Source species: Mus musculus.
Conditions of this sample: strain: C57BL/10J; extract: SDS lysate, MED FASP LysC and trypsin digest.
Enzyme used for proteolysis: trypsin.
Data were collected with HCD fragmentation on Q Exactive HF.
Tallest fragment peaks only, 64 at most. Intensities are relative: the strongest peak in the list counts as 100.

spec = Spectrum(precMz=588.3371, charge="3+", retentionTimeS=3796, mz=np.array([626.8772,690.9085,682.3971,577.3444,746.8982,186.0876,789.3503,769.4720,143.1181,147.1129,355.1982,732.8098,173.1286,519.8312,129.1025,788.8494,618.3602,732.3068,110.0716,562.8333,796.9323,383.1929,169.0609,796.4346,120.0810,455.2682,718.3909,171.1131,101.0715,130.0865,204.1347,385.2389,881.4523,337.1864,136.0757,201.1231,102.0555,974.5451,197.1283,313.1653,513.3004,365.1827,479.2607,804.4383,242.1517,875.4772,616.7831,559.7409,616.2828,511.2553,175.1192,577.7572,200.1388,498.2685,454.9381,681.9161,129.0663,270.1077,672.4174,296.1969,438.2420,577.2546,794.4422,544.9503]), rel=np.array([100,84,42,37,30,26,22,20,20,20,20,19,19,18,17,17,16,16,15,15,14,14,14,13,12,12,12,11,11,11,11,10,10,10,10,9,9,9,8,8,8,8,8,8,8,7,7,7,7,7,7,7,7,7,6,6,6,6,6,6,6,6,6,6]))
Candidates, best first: {"(-17.03)-QASLQVDRLPQQIRK": "99%"}
Monoisotopic mass: 1761.9850 Da; Bonds covered: 9 of 14; Source protein: Contactin-associated protein-like 2 (Cntnap2, Q9CPW0); Protein's organism: Mus musculus
Peak labels: imm. Q at 101.07, y1-H2O at 129.10, y1-NH3 at 130.09, y1 at 147.11, SL-CO internal at 173.13, y3-NH3++ at 200.14, SL internal at 201.12, LQ internal at 242.15, b3 at 270.11, a4 at 355.20, b4-H2O at 365.18, b4 at 383.19, y6++ at 385.24, b5 at 511.26, y8++ at 519.83, y9++ at 577.34, y10-NH3++ at 618.36, y10++ at 626.88, y5 at 672.42, y11-NH3++ at 682.40, y11++ at 690.91, y6 at 769.47, b8 at 881.45